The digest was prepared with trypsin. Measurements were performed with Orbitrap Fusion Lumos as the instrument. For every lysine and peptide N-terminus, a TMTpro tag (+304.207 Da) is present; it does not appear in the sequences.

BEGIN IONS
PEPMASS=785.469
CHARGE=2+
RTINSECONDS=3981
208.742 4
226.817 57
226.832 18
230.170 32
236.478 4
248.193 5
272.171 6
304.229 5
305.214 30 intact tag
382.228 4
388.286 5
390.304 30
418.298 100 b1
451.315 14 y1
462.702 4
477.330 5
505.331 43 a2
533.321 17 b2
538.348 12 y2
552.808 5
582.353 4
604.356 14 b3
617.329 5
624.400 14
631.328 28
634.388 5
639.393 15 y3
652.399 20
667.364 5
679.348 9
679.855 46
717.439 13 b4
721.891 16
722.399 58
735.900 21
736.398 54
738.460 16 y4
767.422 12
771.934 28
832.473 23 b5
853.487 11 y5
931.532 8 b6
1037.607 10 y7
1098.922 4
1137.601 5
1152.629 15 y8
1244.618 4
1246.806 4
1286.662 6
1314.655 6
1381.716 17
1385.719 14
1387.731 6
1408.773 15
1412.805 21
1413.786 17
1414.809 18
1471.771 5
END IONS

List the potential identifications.
* IDAIDVTSK | firm, 99%

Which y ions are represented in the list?
y1, y2, y3, y4, y5, y7 and y8.